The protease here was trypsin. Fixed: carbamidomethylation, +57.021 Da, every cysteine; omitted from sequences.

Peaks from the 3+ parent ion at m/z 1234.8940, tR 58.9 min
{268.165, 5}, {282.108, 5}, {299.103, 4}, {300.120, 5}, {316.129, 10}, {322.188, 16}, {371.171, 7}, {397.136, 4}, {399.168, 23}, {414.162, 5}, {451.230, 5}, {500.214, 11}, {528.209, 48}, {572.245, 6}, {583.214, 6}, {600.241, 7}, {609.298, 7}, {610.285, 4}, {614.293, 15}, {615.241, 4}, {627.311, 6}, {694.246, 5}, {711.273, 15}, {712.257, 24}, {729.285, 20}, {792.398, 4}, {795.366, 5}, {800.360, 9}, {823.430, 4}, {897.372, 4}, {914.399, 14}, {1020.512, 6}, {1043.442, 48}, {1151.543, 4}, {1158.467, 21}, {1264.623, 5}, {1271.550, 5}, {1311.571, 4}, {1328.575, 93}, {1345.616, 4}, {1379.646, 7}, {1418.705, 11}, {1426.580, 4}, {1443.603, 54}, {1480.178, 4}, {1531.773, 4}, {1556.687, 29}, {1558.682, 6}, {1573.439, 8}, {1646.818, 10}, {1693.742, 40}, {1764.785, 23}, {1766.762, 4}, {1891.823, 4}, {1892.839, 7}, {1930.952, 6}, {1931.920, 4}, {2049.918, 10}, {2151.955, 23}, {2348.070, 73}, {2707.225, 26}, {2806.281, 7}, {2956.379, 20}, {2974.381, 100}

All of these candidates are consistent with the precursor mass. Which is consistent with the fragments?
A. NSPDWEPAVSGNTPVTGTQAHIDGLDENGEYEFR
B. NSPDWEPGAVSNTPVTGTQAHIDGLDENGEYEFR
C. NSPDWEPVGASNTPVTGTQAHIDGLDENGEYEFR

Option A, NSPDWEPAVSGNTPVTGTQAHIDGLDENGEYEFR.

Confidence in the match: confident, 99%
Assigned peaks: 2974.381 = y28; 1328.575 = y11; 2348.070 = y21; 1443.603 = y12; 528.209 = internal PDWE; 1043.442 = y8; 1693.742 = y14; 1556.687 = y13; 2707.225 = y25; 712.257 = b6-NH3; 399.168 = internal PDW; 2151.955 = y19; 1764.785 = y15; 1158.467 = y9; 2956.379 = y28-H2O; 729.285 = b6; 322.188 = y2; 614.293 = y4; 711.273 = b6-H2O; 914.399 = y7; 316.129 = internal WE; 800.360 = y6; 600.241 = b5; 1892.839 = y16; 2806.281 = y26; 583.214 = b5-NH3; 572.245 = a5; 268.165 = internal PAV; 1271.550 = y10; 300.120 = internal SPD; 414.162 = b4; 282.108 = b3-NH3; 451.230 = y3; 1426.580 = y12-NH3; 897.372 = b8; 397.136 = b4-NH3